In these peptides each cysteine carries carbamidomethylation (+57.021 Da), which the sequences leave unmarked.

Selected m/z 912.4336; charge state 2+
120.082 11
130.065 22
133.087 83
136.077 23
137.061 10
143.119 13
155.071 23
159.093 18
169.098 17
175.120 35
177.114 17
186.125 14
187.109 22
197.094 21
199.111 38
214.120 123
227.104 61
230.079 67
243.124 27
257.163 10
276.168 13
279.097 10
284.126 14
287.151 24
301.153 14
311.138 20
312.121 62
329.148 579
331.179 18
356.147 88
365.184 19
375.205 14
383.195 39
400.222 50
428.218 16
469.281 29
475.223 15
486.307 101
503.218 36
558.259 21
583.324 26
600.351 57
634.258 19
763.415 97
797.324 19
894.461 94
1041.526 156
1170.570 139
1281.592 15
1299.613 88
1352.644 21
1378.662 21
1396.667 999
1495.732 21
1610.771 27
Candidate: VNDVPEEFMYNPLTR
Est. probability: 99%
Modifications: none
Calculated monoisotopic mass: 1822.8560 Da
Mass error: -1.8 ppm
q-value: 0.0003
Organism: Homo sapiens
Assigned peaks:
120.082 11 imm F
130.065 22 ?
133.087 83 ?
136.077 23 imm Y
137.061 10 ?
143.119 13 ?
155.071 23 ?
159.093 18 ?
169.098 17 ?
175.120 35 y1
177.114 17 ?
186.125 14 a2
187.109 22 ?
197.094 21 b2-17
199.111 38 internal-PE-28
214.120 123 b2
227.104 61 internal-PE
230.079 67 internal-ND
243.124 27 ?
257.163 10 ?
276.168 13 y2
279.097 10 ?
284.126 14 ?
287.151 24 ?
301.153 14 a3
311.138 20 b3-18
312.121 62 b3-17
329.148 579 b3
331.179 18 ?
356.147 88 internal-PEE
365.184 19 ?
375.205 14 ?
383.195 39 ?
400.222 50 a4
428.218 16 b4
469.281 29 y4-17
475.223 15 ?
486.307 101 y4
503.218 36 internal-PEEF
558.259 21 ?
583.324 26 y5-17
600.351 57 y5
634.258 19 internal-PEEFM
763.415 97 y6
797.324 19 internal-PEEFMY
894.461 94 y7
1041.526 156 y8
1170.570 139 y9
1281.592 15 y10-18
1299.613 88 y10
1352.644 21 ?
1378.662 21 y11-18
1396.667 999 y11
1495.732 21 y12
1610.771 27 y13

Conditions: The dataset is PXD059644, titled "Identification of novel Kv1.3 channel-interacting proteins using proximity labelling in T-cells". Sample source (organism): Homo sapiens. Proximity-labelling proteomics to find proteins interacting with the Kv1.3 potassium channel in Jurkat T cells. TurboID was fused to the N or C terminus of Kv1.3, or to a C-terminal fusion lacking the PDZ-binding motif, and stably expressed. Biotinylated proteins (streptavidin pull-down) and whole-cell proteomes were compared with untransduced control cells (n=3 per group). Sample conditions: strain: Jurkat clone E6-1; material: cells; medium: RPMI-1640 with 10% FBS. The protease used was trypsin. Instrument of acquisition: Q Exactive. Where isotope peaks gave a fragment's charge, it was converted to its singly charged m/z.